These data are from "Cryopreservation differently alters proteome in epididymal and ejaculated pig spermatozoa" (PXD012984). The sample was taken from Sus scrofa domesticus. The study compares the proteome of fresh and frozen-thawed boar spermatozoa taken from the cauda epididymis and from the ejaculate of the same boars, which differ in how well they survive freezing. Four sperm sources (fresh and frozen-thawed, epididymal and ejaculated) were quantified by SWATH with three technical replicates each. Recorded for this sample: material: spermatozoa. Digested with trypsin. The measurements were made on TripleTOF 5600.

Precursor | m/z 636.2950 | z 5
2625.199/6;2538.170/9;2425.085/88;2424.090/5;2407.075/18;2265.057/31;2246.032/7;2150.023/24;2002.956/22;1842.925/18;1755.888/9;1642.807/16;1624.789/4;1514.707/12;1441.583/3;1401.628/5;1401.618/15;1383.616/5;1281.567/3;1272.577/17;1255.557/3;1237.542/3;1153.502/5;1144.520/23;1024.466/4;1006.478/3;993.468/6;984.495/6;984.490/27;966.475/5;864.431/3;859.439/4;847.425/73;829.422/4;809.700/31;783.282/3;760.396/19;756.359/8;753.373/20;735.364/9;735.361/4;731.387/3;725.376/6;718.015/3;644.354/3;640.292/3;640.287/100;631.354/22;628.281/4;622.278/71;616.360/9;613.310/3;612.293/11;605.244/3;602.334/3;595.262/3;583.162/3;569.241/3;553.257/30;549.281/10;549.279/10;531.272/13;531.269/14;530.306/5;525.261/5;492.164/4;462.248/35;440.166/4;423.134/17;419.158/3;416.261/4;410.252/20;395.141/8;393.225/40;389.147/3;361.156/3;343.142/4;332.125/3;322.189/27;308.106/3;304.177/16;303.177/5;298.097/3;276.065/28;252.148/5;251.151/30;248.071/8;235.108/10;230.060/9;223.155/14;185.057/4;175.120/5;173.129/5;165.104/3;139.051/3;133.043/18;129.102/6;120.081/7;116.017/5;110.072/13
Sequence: HLAAC(cam)SLC(cam)DFC(cam)SLKLEQC(cam)HSETNLQR
Conf.: 99%
Modified residues: carbamidomethylation on C5, carbamidomethylation on C8, carbamidomethylation on C11 and carbamidomethylation on C18
Chemical formula: C130H209N41O44S4
Theoretical neutral mass: 3176.4260 Da
Mass error: +4.0 ppm
Order not shown by the fragments: H1-L2
Ion assignments: 640.287: b6; 2425.085: y19; 847.425: y7; 622.278: b6-H2O; 393.225: b4; 2265.057: y18; 553.257: b5; 251.151: b2; 276.065: int(C(cam)D); 322.189: b3; 984.490: y8; 2150.023: y17; 1144.520: y9; 631.354: y5; 2002.956: y16; 753.373: b7; 760.396: y6; 1842.925: y15; 2407.075: y19-H2O; 133.043: immonium C(cam); 423.134: int(C(cam)DF); 1272.577: y10; 304.177: b3-H2O; 1642.807: y13; 1401.618: y11; 223.155: a2; 110.072: immonium H; 1514.707: y12; 612.293: a6; 230.060: int(C(cam)S-H2O); 2538.170: y20; 1755.888: y14; 248.071: int(C(cam)S); 395.141: int(FC(cam)S); 120.081: immonium F; 725.376: a7; 993.468: y16-NH3++; 2625.199: y21; 966.475: y8-H2O; 1383.616: y11-H2O; 175.120: y1; 525.261: a5; 303.177: y2; 530.306: y4; 628.281: y10-NH3++; 1624.789: y13-H2O; 829.422: y7-H2O; 416.261: y3; 343.142: int(C(cam)SL-H2O); 735.361: b7-H2O; 308.106: int(FC(cam)); 1255.557: y10-NH3; 583.162: int(C(cam)DFC(cam)); 361.156: int(C(cam)SL); 298.097: int(C(cam)H)